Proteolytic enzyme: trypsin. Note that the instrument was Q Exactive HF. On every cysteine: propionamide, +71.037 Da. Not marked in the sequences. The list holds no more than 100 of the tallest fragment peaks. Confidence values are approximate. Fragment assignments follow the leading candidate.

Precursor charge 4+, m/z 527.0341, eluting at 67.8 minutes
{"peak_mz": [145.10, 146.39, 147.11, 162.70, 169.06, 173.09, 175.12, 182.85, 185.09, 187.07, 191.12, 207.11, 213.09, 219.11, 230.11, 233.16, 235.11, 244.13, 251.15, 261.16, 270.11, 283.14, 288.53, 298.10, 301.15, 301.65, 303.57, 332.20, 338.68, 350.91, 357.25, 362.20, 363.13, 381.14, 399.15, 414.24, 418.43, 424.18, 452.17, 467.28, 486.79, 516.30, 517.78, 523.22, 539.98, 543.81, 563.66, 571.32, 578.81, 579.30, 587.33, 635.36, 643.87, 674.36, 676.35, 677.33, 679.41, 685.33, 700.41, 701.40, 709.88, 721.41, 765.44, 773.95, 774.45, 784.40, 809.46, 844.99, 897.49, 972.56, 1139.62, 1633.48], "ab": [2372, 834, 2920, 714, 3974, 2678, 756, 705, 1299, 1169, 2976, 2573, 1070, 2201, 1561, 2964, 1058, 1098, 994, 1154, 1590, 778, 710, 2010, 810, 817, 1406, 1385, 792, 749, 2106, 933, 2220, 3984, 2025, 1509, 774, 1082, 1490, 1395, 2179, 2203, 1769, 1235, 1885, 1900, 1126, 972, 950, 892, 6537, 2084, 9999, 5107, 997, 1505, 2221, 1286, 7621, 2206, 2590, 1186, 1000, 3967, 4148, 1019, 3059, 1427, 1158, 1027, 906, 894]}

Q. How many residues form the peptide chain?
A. It has 19 residues.

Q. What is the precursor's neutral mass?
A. In daltons, 2104.107, from (m/z − 1.00728) × 4.

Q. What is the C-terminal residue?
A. That is lysine (K).

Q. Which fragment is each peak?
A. 643.87 (y11++) | 700.41 (y12++) | 587.33 (y10++) | 774.45 (y13++ 13C) | 169.06 (b2-H2O) | 773.95 (y13++) | 809.46 (y14++) | 191.12 (int AF-CO) | 233.16 (int FL-CO) | 147.11 (y1) | 173.09 (int TA) | 145.10 (int TA-CO) | 679.41 (y6) | 516.30 (y13+++) | 219.11 (int AF) | 486.79 (y8++) | 357.25 (y3) | 635.36 (y11-NH3++) | 399.15 (b4-H2O) | 298.10 (b3-H2O) | 543.81 (y9++) | 539.98 (y14+++) | 844.99 (y15++) | 467.28 (y12+++) | 187.07 (b2) | 261.16 (int FL) | 563.66 (y15+++) | 244.13 (int TAA) | 972.56 (y8) | 765.44 (y13-NH3++) | 578.81 (y10-NH3++)

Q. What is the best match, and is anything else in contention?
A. EGETAAFLLSNHRPPQPLK
Estimated probability: 99%